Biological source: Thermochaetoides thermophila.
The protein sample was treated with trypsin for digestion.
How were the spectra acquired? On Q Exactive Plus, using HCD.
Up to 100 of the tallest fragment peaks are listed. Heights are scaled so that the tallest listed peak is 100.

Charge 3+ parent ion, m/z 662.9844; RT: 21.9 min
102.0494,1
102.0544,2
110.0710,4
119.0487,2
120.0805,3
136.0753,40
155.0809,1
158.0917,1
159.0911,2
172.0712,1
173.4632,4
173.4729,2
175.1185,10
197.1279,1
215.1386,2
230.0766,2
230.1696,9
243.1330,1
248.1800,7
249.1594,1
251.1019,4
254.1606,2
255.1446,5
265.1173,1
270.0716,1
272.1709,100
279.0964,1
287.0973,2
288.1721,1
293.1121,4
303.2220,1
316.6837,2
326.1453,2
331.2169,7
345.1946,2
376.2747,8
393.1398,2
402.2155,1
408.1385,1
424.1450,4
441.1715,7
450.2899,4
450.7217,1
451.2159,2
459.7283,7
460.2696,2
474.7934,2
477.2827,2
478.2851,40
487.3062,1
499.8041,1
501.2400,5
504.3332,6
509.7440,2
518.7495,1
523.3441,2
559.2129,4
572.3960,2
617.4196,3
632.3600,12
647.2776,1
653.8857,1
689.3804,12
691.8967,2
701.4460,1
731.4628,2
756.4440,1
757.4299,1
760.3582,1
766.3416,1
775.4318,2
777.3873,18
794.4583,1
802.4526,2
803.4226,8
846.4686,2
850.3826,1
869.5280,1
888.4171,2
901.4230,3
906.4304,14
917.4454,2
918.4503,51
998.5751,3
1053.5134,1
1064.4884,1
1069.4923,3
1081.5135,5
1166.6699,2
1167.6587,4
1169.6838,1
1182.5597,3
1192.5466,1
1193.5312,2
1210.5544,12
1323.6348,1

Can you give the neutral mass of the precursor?
Taking the proton mass 1.00728 off the m/z and then multiplying by 3 gives 1985.931 Da.

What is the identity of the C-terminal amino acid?
Arginine [R].

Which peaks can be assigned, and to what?
175.12 (y1 +R) | 272.17 (y2 +P) | 501.24 (y4 +ND) | 777.39 (y6 +IY) | 906.43 (y7 +E) | 1069.49 (y8 +Y) | 331.22 (b1 +(tmt)-T) | 478.29 (b2 +F) | 632.36 (b4 +PG) | 689.38 (b5 +G) | 803.42 (b6 +N) | 918.45 (b7 +D) | 1081.51 (b8 +Y) | 1210.55 (b9 +E) | 1323.63 (b10 +I) | 158.09 (y1-NH3) | 254.16 (y2-H2O) | 255.14 (y2-NH3) | 647.28 (y5-NH3) | 760.36 (y6-NH3) | 888.42 (y7-H2O) | 460.27 (b2-H2O) | 901.42 (b7-NH3) | 1064.49 (b8-NH3) | 1192.55 (b9-H2O) | 1193.53 (b9-NH3) | 303.22 (a1) | 450.29 (a2) | 775.43 (a6) | 1053.51 (a8) | 1182.56 (a9) | 155.08 (int. PG) | 172.07 (int. GN) | 215.14 (int. EI-CO) | 230.08 (int. ND) | 243.13 (int. EI) | 251.10 (int. DY-CO) | 265.12 (int. YE-CO) | 279.10 (int. DY) | 287.10 (int. GND) | 293.11 (int. YE) | 326.15 (int. PGGN) | 393.14 (int. NDY) | 408.14 (int. DYE) | 441.17 (int. PGGND) | 102.05 (imm(E)) | 120.08 (imm(F)) | 136.08 (imm(Y)) | 230.17 (intact tag)

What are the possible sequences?
(tmt)-TFPGGNDYEIYNDPR
Confidence in the match: secure

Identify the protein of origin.
Phosphomannomutase (CTHT_0053830, G0SBJ8, Chaetomium thermophilum), residues 230 to 244.

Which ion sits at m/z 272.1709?
The identity of the m/z 272.1709 peak is y2: the last 2 residues (PR), charge 1+.

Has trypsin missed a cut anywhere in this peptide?
No missed sites.